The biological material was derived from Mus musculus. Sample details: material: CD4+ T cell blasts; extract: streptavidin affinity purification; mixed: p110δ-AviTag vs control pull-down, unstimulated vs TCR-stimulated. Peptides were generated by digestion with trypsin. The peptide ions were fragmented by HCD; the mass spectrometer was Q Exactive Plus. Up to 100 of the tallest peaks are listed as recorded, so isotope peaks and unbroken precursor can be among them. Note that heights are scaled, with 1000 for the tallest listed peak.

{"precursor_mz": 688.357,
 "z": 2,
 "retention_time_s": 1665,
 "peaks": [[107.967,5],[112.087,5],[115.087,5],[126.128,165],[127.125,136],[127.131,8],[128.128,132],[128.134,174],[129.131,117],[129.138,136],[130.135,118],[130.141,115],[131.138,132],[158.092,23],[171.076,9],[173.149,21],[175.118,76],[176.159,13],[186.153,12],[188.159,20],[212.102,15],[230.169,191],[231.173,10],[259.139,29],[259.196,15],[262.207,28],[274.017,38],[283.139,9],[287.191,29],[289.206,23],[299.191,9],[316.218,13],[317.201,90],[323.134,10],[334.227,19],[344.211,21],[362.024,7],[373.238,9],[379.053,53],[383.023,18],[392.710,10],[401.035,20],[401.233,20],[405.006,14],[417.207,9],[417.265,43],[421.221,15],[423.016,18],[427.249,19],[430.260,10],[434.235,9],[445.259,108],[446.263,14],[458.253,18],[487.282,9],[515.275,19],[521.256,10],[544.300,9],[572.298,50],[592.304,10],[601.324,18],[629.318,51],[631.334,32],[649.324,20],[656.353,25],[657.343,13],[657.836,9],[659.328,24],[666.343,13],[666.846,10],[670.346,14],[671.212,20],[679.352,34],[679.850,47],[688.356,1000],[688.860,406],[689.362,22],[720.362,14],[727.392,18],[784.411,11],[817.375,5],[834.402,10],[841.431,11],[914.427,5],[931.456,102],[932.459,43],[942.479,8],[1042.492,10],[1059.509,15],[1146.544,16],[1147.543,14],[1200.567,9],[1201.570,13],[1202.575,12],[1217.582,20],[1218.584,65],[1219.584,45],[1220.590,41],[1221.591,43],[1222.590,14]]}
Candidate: (tmt)-SQPNAGGTSATR 0.99
Theoretical neutral mass: 1374.7054 Da
Share of listed intensity explained: 78%
Cleavages seen: 9 of 11
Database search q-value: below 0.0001
Precursor neutral mass: 1374.699 Da
Peaks accounted for:
mz,ion
112.087,imm. R-NH3
126.128,reporter
127.125,reporter
127.131,reporter
128.128,reporter
128.134,reporter
129.131,reporter
129.138,reporter
130.135,reporter
130.141,reporter
131.138,reporter
158.092,y1-NH3
175.118,y1
230.169,intact tag
231.173,intact tag 13C
259.139,y2-NH3
283.139,int(PNA)
289.206,a1
317.201,b1
417.207,y4-NH3
417.265,a2
427.249,b2-H2O
434.235,y4
445.259,b2
446.263,b2 13C
521.256,y11-H2O 2+
592.304,y6
649.324,y7
656.353,b4
679.352,parent-H2O 2+
679.850,parent-NH3 2+
688.356,parent 2+
688.860,parent 2+ 13C
689.362,parent 2+ 13C2
720.362,y8
727.392,b5
784.411,b6
817.375,y9-NH3
834.402,y9
841.431,b7
914.427,y10-NH3
931.456,y10
932.459,y10 13C
942.479,b8
1042.492,y11-NH3
1059.509,y11